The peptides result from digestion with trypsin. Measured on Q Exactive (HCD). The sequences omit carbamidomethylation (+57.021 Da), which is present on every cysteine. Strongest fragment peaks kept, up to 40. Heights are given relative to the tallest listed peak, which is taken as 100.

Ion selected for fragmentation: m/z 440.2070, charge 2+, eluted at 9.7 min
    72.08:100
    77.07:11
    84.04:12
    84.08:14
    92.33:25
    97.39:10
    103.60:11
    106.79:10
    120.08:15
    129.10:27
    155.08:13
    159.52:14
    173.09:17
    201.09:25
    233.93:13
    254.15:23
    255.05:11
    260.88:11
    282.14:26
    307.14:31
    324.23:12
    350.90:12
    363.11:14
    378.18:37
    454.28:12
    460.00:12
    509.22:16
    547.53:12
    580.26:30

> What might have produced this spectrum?
EAVAMACK
Probability correct: 99%

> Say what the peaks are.
- immonium V, 72.08
- immonium E-H2O, 84.04
- immonium K-NH3, 84.08
- y1-H2O, 129.10
- a2, 173.09
- b2, 201.09
- b3-H2O, 282.14
- y2, 307.14
- int MAC, 363.11
- y3, 378.18
- y4, 509.22
- y5, 580.26

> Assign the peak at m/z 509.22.
That's y4 at m/z 509.22, in other words the last 4 residues (MACK), charge 1+.

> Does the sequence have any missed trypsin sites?
There are none.